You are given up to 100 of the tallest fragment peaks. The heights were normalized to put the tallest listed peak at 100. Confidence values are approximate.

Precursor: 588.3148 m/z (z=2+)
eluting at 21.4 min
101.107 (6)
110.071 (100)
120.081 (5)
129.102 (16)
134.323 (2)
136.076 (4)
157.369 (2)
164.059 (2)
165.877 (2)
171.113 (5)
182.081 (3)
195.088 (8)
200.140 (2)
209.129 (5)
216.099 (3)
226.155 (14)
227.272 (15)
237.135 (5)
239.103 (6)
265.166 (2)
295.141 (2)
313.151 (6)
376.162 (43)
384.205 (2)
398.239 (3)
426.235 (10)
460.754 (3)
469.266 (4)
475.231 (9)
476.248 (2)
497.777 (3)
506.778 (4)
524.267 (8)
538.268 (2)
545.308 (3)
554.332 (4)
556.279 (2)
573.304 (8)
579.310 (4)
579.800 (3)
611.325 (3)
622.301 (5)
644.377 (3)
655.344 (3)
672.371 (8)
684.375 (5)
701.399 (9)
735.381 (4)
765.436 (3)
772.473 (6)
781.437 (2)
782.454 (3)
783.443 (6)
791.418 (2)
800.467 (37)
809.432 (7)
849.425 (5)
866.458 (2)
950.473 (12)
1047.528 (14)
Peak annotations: y1 +Y = 182.081, y2 +G = 239.103, y3 +H = 376.162, y4 +V = 475.231, y5 +F = 622.301, y6 +L = 735.381, y7 +N = 849.425, y8 +T = 950.473, y9 +P = 1047.528, y9^2 = 524.267, b2 +KP = 226.155, b5 +TNL = 554.332, b6 +F = 701.399, b7 +V = 800.467, b8^2 +H = 469.266, b9^2 +G = 497.777, b2-17 = 209.129, b6-17 = 684.375, b7-18 = 782.454, b7-17 = 783.443, b8-17^2 = 460.754, a1 = 101.107, a7 = 772.473, precursor-18^2 = 579.310, precursor-17^2 = 579.800, int. HG = 195.088, int. TN = 216.099, int. VH = 237.135, int. PTN-18 = 295.141, int. PTN = 313.151, int. FVH = 384.205, int. PTNL = 426.235, int. TNLF = 476.248, int. PTNLF = 573.304, int. PTNLFV = 672.371, immonium H = 110.071, immonium F = 120.081, immonium Y = 136.076
Sequence: KPTNLFVHGY - near certain, 99%
Formula: C56H82N14O14
Matched intensity: 81%
Bond coverage: 9 of 9
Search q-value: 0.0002
Measured neutral mass: 1174.615 Da
Cleavage: one end was not made by the enzyme

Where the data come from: The protease here was trypsin. Fragmentation = HCD.